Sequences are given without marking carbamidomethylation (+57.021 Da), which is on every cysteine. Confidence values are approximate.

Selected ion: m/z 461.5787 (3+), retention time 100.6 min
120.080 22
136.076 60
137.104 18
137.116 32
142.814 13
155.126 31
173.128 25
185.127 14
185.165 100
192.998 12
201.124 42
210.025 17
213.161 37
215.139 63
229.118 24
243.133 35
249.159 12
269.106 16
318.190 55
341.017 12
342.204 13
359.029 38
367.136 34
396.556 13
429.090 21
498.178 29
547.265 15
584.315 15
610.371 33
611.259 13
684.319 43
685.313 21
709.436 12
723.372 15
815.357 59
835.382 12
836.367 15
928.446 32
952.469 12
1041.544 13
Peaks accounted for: 136.076 imm Y; 137.116 y1-H2O+; 155.126 y1+; 185.165 a2+; 201.124 int VE-CO; 213.161 b2+; 215.139 int EL-CO; 229.118 int VE; 243.133 int EL; 269.106 int MH; 318.190 y2+; 342.204 b3+; 367.136 int HND; 498.178 int MHND; 547.265 y4+; 684.319 y5+; 815.357 y6+; 928.446 y7+; 1041.544 y8+
Matches:
- LVELLMHNDYK(+8.01) (99%)
Formula: C56[13C]6H99N13[15N]2O18S | Calculated monoisotopic mass: 1381.7155 Da | Error: -0.9 ppm | Bond coverage: 8 of 10

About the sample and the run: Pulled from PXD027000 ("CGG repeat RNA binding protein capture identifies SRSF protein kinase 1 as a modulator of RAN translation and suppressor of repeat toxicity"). The biological material was derived from Homo sapiens. Proteins were cut into peptides with trypsin. Run on Orbitrap Fusion, fragmented with HCD.